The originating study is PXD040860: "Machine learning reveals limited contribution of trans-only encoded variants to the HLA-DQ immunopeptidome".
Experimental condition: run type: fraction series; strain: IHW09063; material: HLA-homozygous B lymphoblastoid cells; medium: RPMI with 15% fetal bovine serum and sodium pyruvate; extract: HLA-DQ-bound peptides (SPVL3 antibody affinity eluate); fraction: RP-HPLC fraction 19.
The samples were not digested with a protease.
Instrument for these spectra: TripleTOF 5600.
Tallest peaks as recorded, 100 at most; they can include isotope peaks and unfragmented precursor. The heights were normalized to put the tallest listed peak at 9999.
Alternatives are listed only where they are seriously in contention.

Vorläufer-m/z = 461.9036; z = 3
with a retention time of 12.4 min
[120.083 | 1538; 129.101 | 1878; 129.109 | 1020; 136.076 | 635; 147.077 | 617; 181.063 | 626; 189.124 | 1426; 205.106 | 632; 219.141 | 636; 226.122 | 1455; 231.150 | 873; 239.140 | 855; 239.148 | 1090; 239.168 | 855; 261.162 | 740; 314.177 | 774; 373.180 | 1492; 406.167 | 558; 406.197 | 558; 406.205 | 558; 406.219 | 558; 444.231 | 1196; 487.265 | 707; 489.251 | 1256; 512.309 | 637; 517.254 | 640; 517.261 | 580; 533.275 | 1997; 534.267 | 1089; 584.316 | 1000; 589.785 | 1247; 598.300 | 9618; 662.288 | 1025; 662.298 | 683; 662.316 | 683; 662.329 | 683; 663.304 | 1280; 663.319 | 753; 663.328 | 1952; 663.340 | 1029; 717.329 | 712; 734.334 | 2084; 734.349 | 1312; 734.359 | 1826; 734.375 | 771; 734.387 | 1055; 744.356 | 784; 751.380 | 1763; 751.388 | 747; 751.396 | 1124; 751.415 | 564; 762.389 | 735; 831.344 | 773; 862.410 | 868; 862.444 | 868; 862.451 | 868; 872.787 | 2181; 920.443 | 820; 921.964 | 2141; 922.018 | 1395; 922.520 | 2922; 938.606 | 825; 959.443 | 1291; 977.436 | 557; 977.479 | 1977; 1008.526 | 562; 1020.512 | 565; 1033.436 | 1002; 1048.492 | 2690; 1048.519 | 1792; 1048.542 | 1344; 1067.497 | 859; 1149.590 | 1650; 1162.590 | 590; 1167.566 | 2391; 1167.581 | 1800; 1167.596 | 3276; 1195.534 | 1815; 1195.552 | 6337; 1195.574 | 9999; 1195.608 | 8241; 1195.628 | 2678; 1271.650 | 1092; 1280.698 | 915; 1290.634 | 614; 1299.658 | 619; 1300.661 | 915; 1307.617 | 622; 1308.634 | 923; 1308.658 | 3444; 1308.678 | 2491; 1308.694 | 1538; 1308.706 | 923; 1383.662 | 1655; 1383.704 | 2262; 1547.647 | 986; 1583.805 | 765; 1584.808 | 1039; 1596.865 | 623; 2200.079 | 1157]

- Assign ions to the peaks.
  189.124 → y2
406.205 → b3
534.267 → b4
663.304 → b5
734.349 → b6
862.444 → b7
977.479 → b8
489.251 → b8^2+
1048.519 → b9
1195.574 → b10
598.300 → b10^2+
1308.658 → b11
226.122 → b2-NH3
517.254 → b4-NH3
717.329 → b6-NH3
959.443 → b8-H2O
589.785 → b10-NH3^2+
1290.634 → b11-H2O
1020.512 → a9
1167.581 → a10
1383.704 → precursor
406.167 → int(NYQ)
120.083 → imm(F)
136.076 → imm(Y)

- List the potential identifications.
  KNYQEAKDAFLG, probability 99%

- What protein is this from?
  Albumin (ALB, P02769, Bos taurus), residues 340 to 351.